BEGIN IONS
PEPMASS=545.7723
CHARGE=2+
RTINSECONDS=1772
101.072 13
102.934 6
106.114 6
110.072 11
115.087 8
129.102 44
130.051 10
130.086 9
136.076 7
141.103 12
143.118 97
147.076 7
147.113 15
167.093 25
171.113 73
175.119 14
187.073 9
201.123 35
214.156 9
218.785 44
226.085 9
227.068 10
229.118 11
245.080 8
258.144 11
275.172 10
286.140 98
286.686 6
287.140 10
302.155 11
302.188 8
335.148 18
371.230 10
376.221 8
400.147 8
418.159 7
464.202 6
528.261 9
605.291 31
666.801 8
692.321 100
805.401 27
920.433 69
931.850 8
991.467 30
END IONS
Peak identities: 147.113 -> y1, 275.172 -> y2, 376.221 -> y3, 605.291 -> y5, 692.321 -> y6, 805.401 -> y7, 920.433 -> y8, 991.467 -> y9, 171.113 -> b2, 286.140 -> b3, 129.102 -> y1-H2O, 130.086 -> y1-NH3, 143.118 -> a2, 258.144 -> a3, 187.073 -> internal AD, 201.123 -> internal IS, 229.118 -> internal DI, 418.159 -> internal SGD[Carbamidomethyl]T, 101.072 -> imm. Q
Plausible peptides: {"VADISGD[Carbamidomethyl]TQK": 0.75}

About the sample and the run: The sample comes from Homo sapiens. Experimental condition: material: CD4+ T helper cells (TH0 culture); treatment: UV crosslinking; extract: oligo-dT RNA interactome capture eluate, RNase treated. The proteins were cleaved with trypsin. Note that the data were acquired on Q Exactive HF with HCD fragmentation.